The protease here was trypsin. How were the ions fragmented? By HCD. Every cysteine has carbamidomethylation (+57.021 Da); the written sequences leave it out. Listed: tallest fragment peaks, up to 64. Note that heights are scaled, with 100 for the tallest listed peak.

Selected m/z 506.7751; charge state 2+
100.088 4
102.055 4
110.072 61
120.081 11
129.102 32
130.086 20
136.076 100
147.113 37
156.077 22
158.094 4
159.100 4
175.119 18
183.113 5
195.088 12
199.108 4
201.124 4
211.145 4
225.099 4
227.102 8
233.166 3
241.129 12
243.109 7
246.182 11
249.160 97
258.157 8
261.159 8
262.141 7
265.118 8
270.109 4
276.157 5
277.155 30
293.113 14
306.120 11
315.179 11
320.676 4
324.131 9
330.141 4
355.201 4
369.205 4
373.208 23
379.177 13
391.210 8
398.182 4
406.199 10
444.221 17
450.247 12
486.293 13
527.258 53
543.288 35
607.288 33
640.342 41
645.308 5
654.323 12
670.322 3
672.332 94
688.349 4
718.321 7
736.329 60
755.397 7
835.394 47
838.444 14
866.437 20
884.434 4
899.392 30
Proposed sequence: KEERPPEK
Estimated confidence: 75%
Alternatives: KEREPPEK 25%
Observed mass: 1011.536 Da
What each peak is for the first candidate:
| m/z | ion |
|---|---|
| 640.342 | b5 |
| 147.113 | y1 |
| 543.288 | b4 |
| 129.102 | y1-H2O |
| 373.208 | y3 |
| 130.086 | y1-NH3 |
| 866.437 | b7 |
| 838.444 | a7 |
| 755.397 | y6 |
| 276.157 | y2 |
| 355.201 | y3-H2O |
| 884.434 | y7 |
| 102.055 | immonium E |
| 320.676 | b5^2+ |
| 369.205 | b6^2+ |